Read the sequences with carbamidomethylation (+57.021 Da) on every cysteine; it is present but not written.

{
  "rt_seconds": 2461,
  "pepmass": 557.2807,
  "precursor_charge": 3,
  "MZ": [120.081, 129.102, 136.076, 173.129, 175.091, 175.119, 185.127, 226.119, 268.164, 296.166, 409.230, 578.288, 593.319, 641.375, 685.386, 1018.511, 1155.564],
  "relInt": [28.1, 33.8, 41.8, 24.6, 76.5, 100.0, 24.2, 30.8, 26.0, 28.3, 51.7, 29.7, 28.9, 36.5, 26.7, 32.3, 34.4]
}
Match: MALAQHAFDYLPHR (0.90)
PTMs: none | Calculated mass: 1668.8195 Da | Precursor error: +0.5 ppm | Share of listed intensity explained: 64% | Bonds covered: 4 of 13 | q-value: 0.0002 | Protein: Ribonuclease D (CCNA_03717, A0A0H3CFR3) | Location: 175-188 | Residues whose order the peaks leave open: M1-Q5, A7-L11, P12-H13
Matched peaks:
175.12	y(1)+
409.23	y(3)+
1018.51	y(8)+
1155.56	y(9)+
578.29	y(9)++
175.09	a(2)+
185.13	internal-AL
120.08	immonium F
136.08	immonium Y

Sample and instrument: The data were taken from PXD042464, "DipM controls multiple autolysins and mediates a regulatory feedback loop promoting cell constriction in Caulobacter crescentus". Sample species: Caulobacter vibrioides. The study maps protein interaction partners of the cell-division regulator DipM and its autolysin targets in Caulobacter crescentus by crosslinking co-immunoprecipitation and mass spectrometry. These runs belong to the SdpA-FLAG bait experiment, in which the FLAG-tagged lytic transglycosylase SdpA is compared with an untagged SdpA control strain. Proteolysis was carried out with trypsin. MS/MS on Q Exactive Plus, fragmentation by HCD.